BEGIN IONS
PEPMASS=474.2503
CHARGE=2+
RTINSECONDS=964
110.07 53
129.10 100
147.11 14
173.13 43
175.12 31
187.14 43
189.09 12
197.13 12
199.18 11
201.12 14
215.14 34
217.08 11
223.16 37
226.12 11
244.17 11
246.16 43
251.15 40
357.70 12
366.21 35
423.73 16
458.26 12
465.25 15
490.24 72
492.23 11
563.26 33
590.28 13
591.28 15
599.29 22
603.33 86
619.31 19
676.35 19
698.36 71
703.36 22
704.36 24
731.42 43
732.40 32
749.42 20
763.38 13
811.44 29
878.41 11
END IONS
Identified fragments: {"175.12": "y1+", "189.09": "a2+", "217.08": "b2+", "357.70": "y5-NH3++", "366.21": "y5++", "423.73": "y6++", "458.26": "b4+", "465.25": "precursor-H2O++", "490.24": "y3+", "603.33": "y4+", "731.42": "y5+"}
Assignment: TDKLWER (99%)
Modifications: none | Molecular formula: C42H66N12O13 | Explained intensity: 30% | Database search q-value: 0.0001 | Protein match: ATP-dependent RNA helicase DDX1 (Ddx1, Q91VR5) | Protein's organism: Mus musculus | Precursor neutral mass: 946.486 Da | Residues the ladder does not order: W5-E6

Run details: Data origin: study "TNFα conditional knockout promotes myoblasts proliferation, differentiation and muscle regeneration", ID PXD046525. In terms of species, the sample is from Mus musculus. The sample: material: primary myoblasts; genotype: floxed control (Tnf flox); time: 2 days differentiation; extract: nuclear protein fraction. Digestion was done with trypsin. The spectra come from Orbitrap Exploris 480, and fragmentation was by HCD.